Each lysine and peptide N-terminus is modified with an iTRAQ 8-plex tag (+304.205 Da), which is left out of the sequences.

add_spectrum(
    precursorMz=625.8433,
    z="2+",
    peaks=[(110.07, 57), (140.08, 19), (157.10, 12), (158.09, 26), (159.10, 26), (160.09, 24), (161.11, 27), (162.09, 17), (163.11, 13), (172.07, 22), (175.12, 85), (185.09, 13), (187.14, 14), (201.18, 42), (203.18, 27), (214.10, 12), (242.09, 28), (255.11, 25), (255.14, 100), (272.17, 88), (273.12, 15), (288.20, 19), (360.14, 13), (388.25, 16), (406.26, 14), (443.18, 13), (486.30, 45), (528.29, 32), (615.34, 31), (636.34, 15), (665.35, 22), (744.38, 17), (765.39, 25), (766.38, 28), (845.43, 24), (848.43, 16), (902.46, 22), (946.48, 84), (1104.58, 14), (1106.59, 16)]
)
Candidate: TTEETIPR [almost certain]
Calculated mass: 1249.6821 Da; Explained intensity: 43%; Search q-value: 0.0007; Precursor neutral mass: 1249.672 Da; Stretches of unproven order: T5-I6
Peak assignments: y1 = 175.12, y2 = 272.17, y4 = 486.30, y5 = 615.34, y6 = 744.38, y7 = 845.43, b1 = 406.26, b3 = 636.34, b4 = 765.39, y1-NH3 = 158.09, y2-NH3 = 255.14, b5-H2O = 848.43, TEE internal = 360.14

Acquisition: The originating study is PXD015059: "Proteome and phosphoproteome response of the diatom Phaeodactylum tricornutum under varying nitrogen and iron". Taxonomy: Phaeodactylum tricornutum. The sample: material: cells. Proteins were proteolysed with trypsin. Run on LTQ Orbitrap Velos.